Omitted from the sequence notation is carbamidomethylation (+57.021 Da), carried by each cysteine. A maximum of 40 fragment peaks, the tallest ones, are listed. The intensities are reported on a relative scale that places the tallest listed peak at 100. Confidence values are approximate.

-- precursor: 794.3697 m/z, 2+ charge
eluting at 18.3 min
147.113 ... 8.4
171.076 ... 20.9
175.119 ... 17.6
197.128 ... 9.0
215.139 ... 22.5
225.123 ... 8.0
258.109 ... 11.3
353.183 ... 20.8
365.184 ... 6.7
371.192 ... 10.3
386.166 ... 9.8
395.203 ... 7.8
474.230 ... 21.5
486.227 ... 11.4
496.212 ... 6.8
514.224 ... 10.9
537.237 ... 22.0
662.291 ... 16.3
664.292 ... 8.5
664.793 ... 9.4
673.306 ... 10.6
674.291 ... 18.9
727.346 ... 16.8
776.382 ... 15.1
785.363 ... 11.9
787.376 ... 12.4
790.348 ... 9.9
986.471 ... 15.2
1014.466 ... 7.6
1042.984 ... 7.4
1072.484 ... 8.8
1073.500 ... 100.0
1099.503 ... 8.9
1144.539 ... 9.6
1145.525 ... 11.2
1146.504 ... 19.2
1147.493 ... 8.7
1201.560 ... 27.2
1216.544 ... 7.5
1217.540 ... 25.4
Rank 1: ELQACAQLHGN[Deamidated]SMK - strong
PTMs: deamidation on N11; Formula: C64H106N20O23S2; Theoretical neutral mass: 1586.7181 Da; Matched intensity: 36%; Organism: Bos taurus; Measured neutral mass: 1586.725 Da
Peak labels: 147.113 y1 | 215.139 a2 | 225.123 b2-H2O | 353.183 b3-H2O | 365.184 y3 | 371.192 b3 | 537.237 y5 | 664.292 y12-H2O++ | 664.793 y12-NH3++ | 674.291 y6 | 785.363 precursor-H2O++ | 787.376 y7 | 986.471 y9 | 1146.504 y10 | 1217.540 y11

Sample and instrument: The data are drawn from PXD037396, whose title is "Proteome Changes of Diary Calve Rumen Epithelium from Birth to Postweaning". The origin of the sample is Bos taurus. Experimental condition: strain: Holstein; material: rumen epithelium. Digest: trypsin. Fragmentation by HCD; spectra measured on Q Exactive HF.